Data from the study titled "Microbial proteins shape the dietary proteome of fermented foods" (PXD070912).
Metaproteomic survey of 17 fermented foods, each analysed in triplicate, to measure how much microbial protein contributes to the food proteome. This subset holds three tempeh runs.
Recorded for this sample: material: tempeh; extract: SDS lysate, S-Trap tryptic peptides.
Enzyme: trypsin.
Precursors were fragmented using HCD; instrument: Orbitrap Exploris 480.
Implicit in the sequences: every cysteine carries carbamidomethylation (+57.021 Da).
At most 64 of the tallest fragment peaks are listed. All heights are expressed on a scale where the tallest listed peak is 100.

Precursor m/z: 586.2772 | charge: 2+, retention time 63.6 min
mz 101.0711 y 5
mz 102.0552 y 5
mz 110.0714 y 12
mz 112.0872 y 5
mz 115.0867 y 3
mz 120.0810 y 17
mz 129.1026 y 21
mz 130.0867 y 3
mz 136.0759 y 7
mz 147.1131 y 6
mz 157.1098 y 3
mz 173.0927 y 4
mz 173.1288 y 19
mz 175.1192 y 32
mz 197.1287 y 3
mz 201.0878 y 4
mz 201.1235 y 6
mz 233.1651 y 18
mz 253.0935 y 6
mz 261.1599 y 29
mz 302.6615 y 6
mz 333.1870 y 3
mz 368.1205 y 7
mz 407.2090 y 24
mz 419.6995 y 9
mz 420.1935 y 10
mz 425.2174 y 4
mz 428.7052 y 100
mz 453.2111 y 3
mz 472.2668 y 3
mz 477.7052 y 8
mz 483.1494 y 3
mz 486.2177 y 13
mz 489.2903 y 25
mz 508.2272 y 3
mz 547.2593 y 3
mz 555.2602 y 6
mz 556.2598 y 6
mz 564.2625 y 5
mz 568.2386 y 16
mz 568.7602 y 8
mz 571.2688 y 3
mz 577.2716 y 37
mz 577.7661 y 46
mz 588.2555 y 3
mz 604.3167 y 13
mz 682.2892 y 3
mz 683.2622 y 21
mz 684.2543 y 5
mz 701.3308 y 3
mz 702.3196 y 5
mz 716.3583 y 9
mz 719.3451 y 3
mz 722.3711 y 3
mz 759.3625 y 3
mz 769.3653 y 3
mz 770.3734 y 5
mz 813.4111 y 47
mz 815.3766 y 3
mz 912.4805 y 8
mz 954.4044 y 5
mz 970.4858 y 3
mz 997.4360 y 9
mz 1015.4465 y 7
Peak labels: y_1 +R = 175.1192, y_4 +GTR = 489.2903, y_5 +D = 604.3167, y_5++ = 302.6615, y_6 +D = 719.3451, y_7++ +H = 428.7052, y_8++ +D = 486.2177, b_2 +SI = 201.1235, b_4 +DH = 453.2111, b_5 +D = 568.2386, b_6 +D = 683.2622, b_9 +GTR = 997.4360, y_1-H2O = 157.1098, y_4-NH3 = 472.2668, y_6-H2O = 701.3308, y_6-NH3 = 702.3196, y_7-H2O++ = 419.6995, y_7-NH3++ = 420.1935, y_8-NH3 = 954.4044, y_8-NH3++ = 477.7052, a_2 = 173.1288, a_4 = 425.2174, parent-H2O++ = 577.2716, parent-NH3++ = 577.7661, internal-DH = 253.0935, internal-DHD = 368.1205, internal-DHDD = 483.1494, H immonium = 110.0714, R-NH3 immonium = 112.0872
Leading candidate: SIDHDDGTRR [99%]
Formula: C45H74N18O19 | Theoretical neutral mass: 1170.5378 Da | Precursor error: +1.8 ppm | Share of listed intensity explained: 60% | Bond coverage: 6 of 9 | Measured neutral mass: 1170.540 Da | Termini: one end was not made by the enzyme | Residues whose order the peaks leave open: S1-I2, G7-R9